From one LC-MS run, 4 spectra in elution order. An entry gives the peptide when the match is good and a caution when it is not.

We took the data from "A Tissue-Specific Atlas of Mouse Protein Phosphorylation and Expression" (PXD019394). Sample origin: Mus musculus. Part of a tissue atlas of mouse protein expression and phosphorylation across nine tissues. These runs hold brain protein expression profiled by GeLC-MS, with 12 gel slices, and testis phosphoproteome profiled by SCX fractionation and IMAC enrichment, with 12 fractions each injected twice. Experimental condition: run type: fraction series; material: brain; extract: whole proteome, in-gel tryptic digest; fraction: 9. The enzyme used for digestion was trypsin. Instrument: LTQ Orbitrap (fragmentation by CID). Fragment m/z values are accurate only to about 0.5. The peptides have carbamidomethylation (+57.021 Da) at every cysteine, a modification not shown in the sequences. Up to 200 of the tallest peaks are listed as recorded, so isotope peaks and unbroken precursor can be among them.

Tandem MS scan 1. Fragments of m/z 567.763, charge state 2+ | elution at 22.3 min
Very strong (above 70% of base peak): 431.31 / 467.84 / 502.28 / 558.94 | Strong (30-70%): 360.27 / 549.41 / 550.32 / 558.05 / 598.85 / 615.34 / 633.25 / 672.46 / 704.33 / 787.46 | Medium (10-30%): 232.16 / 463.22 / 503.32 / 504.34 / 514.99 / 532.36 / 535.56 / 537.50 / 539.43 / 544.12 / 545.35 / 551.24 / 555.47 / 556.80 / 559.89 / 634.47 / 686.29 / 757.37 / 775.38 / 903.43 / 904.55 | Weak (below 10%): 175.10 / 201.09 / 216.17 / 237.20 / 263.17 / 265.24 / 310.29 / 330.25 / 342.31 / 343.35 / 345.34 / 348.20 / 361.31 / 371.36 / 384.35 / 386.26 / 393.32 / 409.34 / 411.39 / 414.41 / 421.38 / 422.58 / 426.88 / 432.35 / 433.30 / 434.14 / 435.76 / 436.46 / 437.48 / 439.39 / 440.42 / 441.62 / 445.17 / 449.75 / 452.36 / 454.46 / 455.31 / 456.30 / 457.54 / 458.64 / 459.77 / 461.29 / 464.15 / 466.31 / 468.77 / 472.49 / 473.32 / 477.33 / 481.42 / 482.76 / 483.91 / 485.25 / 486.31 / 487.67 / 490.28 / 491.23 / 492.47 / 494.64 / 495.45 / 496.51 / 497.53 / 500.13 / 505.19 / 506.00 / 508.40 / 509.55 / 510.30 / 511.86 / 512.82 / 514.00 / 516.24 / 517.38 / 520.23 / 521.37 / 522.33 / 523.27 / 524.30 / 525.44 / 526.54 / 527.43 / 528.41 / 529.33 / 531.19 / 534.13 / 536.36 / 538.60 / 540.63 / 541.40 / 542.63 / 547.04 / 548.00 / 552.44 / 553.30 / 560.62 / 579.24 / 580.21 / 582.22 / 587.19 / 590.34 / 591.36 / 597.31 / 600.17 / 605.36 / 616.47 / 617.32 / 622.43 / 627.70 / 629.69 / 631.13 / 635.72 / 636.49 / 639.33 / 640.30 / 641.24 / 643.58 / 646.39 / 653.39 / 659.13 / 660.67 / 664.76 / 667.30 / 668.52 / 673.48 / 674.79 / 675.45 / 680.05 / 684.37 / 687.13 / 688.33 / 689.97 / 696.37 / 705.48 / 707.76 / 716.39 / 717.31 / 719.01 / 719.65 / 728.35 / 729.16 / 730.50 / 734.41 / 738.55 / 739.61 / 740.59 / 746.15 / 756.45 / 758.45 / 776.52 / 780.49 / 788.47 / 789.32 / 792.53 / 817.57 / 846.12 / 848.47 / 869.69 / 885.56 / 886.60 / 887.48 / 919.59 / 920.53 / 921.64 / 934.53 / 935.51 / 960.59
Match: AEM(ox)N(deam)GLAAQGR
Chance of being right: 0.99
Matched intensity: 46% | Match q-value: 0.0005 | Precursor neutral mass: 1133.511 Da | Order not fixed by the main ion series: G10-R11
Labelled peaks: y(2) at 232.16 | y(3) at 360.27 | y(4) at 431.31 | y(5) at 502.28 | y(6) at 615.34 | y(7) at 672.46 | y(8) at 787.46 | y(9) at 934.53 | y(9)++ at 467.84 | y(10)++ at 532.36 | b(2) at 201.09 | b(3) at 348.20 | b(4) at 463.22 | b(5) at 520.23 | b(6) at 633.25 | b(7) at 704.33 | b(8) at 775.38 | b(9) at 903.43 | b(4)-H2O at 445.17 | b(7)-H2O at 686.29 | b(8)-H2O at 757.37 | precursor-H2O++ at 558.94 | y(3) isotope at 361.31 | y(4) isotope at 432.35 | b(4) isotope at 464.15 | y(5) isotope at 503.32 | b(5) isotope at 521.37 | y(6) isotope at 616.47 | y(7) isotope at 673.48 | b(7)-H2O isotope at 687.13 | b(7) isotope at 705.48 | b(8)-H2O isotope at 758.45 | b(8) isotope at 776.52 | y(8) isotope at 788.47 | b(9) isotope at 904.55 | y(9) isotope at 935.51

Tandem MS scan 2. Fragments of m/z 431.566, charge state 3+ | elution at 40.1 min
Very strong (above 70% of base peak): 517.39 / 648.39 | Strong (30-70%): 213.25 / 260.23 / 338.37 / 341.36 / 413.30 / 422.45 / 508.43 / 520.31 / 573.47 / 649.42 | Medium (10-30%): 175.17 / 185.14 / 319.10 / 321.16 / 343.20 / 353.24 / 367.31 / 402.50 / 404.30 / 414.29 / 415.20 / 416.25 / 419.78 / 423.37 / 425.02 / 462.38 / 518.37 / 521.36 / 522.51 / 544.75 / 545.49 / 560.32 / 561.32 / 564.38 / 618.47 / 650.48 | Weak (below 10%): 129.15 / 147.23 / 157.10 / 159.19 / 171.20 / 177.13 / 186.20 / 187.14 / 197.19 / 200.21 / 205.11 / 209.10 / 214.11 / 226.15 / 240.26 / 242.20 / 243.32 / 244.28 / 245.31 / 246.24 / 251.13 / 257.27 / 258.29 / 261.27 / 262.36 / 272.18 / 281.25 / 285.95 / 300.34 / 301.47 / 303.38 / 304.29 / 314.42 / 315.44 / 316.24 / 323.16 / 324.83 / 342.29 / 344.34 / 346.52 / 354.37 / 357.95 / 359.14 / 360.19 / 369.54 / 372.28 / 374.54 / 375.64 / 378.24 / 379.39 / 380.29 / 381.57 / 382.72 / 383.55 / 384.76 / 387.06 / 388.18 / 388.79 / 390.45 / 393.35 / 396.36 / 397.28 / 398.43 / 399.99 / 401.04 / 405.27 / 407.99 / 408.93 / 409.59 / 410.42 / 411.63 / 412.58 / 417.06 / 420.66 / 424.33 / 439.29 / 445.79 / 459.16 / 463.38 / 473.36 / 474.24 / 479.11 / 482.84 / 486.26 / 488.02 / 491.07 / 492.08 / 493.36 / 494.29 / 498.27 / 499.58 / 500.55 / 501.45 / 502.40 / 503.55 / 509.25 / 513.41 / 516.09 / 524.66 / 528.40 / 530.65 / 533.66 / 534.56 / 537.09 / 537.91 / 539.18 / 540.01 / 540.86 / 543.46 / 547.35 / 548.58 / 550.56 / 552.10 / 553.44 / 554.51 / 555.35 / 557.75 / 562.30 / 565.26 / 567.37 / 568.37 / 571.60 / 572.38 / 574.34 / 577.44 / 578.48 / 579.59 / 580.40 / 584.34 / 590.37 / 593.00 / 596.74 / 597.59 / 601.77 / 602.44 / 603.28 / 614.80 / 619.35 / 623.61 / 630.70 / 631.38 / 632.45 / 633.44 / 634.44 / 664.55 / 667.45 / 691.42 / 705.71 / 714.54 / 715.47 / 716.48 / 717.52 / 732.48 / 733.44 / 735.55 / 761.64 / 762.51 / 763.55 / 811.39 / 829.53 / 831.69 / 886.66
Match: FGNLKN(deam)GVSDIK
Chance of being right: 0.98
Matched intensity: 25% | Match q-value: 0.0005 | Precursor neutral mass: 1291.676 Da | Order not fixed by the main ion series: L4-K5, S9-D10, I11-K12
Labelled peaks: y(2) at 260.23 | y(4) at 462.38 | y(5) at 561.32 | y(6) at 618.47 | y(7) at 733.44 | y(10)++ at 544.75 | y(11)++ at 573.47 | b(2) at 205.11 | b(3) at 319.10 | b(5) at 560.32 | b(6)++ at 338.37 | b(7) at 732.48 | b(10)++ at 517.39 | b(10)-H2O++ at 508.43 | a(4) at 404.30 | y(4) isotope at 463.38 | y(5) isotope at 562.30 | y(6) isotope at 619.35

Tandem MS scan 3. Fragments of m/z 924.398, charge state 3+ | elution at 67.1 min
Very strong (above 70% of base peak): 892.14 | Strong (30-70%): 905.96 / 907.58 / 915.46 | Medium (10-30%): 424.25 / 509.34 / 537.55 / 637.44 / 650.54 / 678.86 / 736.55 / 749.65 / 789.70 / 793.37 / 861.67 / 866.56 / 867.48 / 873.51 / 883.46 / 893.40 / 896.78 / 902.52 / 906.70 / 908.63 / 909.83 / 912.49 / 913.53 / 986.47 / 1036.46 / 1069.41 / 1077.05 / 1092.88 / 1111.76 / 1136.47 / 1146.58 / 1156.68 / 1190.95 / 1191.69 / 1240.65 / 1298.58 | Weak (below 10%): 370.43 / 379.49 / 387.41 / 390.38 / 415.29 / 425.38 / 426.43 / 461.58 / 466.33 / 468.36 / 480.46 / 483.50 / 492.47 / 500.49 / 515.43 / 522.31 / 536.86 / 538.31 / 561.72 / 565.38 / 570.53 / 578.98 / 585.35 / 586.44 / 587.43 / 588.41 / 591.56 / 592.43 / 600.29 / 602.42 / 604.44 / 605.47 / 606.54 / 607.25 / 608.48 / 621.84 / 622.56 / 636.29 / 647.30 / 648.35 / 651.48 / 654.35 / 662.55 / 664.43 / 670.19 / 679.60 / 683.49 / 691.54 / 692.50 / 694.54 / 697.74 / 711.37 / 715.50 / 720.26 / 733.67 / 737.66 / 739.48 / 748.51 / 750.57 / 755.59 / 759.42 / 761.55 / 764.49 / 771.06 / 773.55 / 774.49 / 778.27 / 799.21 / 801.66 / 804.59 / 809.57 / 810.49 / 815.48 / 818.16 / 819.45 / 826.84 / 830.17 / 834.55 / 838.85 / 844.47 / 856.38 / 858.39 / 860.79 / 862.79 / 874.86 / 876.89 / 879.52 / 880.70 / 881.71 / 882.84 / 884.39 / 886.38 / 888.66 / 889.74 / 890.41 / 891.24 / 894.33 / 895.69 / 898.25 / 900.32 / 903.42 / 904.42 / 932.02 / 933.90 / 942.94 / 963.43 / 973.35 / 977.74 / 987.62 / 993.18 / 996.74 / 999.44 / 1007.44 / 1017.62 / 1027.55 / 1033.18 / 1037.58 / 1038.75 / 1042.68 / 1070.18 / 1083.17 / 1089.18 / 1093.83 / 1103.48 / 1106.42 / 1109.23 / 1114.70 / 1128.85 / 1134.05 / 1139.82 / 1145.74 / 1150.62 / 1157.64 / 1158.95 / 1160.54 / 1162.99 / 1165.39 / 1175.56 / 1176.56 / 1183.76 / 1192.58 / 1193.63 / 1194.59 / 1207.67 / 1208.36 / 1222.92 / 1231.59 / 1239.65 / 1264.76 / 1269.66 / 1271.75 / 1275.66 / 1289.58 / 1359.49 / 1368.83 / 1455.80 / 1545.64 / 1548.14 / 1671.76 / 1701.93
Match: EYWDYEAHVPSWGNQDDYQLVR at M+1
Chance of being right: 0.90
Matched intensity: 13% | Precursor neutral mass: 2770.172 Da (M+1 peak) | Order not fixed by the main ion series: E1-W3, H8-V9, P10-W12, Q15-D16, D17-Y18, L20-V21
Labelled peaks: y(3) at 387.41 | y(4) at 515.43 | y(6) at 793.37 | y(8) at 1036.46 | y(9) at 1150.62 | y(10) at 1207.67 | y(13)++ at 789.70 | y(15)++ at 907.58 | y(15)+++ at 605.47 | y(17)++ at 1007.44 | y(18)++ at 1089.18 | y(19)++ at 1146.58 | b(6) at 886.38 | b(9) at 1193.63 | b(21)++ at 1298.58 | b(9)-H2O at 1175.56 | a(6) at 858.39 | y(8) isotope at 1037.58 | b(9)-H2O isotope at 1176.56 | b(9) isotope at 1194.59

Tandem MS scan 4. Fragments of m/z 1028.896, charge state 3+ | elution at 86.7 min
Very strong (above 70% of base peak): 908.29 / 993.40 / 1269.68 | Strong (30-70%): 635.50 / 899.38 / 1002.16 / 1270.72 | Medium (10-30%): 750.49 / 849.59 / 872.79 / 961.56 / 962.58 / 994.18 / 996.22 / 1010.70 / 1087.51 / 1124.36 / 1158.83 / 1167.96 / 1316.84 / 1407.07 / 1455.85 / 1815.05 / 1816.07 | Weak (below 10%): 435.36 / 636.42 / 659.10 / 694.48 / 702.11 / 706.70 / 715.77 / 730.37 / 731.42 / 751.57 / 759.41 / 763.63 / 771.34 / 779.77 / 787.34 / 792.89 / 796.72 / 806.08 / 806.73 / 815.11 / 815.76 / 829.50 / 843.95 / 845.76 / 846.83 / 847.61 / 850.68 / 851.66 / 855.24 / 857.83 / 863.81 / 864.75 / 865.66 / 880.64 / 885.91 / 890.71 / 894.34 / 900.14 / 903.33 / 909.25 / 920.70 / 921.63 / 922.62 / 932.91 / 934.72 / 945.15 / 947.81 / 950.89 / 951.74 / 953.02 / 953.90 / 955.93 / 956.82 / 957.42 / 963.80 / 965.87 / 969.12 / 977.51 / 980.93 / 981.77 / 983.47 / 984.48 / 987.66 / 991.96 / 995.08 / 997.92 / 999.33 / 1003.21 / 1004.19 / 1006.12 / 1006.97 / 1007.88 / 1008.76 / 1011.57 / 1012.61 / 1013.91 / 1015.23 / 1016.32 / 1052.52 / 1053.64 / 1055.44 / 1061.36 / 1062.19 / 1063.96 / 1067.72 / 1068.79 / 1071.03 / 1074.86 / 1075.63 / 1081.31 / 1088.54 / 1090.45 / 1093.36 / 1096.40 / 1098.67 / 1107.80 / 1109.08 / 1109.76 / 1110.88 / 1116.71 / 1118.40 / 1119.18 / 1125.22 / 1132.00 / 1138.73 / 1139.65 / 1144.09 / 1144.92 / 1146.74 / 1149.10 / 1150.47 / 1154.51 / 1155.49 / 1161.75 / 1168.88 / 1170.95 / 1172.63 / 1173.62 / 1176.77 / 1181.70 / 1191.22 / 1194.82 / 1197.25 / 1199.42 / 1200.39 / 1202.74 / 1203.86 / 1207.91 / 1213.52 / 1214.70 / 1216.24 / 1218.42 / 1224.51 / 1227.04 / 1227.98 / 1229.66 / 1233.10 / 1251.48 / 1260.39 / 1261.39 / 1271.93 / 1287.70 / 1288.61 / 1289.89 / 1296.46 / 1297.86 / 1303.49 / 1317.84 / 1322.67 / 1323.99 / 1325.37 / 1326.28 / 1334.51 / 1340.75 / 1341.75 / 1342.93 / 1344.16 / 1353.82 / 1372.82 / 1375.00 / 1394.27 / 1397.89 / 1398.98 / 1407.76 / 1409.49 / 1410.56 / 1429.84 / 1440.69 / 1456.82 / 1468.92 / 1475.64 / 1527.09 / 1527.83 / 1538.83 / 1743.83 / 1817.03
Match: ALSHILQTPIEILQADAPPIIVGEEYPR at M+1
Chance of being right: 0.50
Not ruled out: ALSHILQTPIEILQ(deam)ADAPPIIVGEEYPR (0.30); something else (0.20)
Deamidation and a 13C precursor both add about 1 Da.
Precursor neutral mass: 3083.666 Da (M+1 peak)
Labelled peaks (first sequence): y(3) at 435.36 | y(6) at 750.49 | y(7) at 849.59 | y(8) at 962.58 | y(10) at 1172.63 | y(11) at 1269.68 | y(12) at 1340.75 | y(13) at 1455.85 | b(6) at 635.50 | b(9) at 961.56 | b(12) at 1316.84 | b(13) at 1429.84 | b(16)++ at 872.79 | b(17) at 1815.05 | b(17)++ at 908.29 | b(22)++ at 1167.96 | b(25)++ at 1325.37 | b(19)-H2O++ at 996.22 | b(22)-H2O++ at 1158.83 | y(25)++ or b(26)++ at 1407.07 | b(6) isotope at 636.42 | y(6) isotope at 751.57 | y(7) isotope at 850.68 | y(10) isotope at 1173.62 | y(11) isotope at 1270.72 | b(12) isotope at 1317.84 | y(12) isotope at 1341.75 | y(13) isotope at 1456.82 | b(17) isotope at 1816.07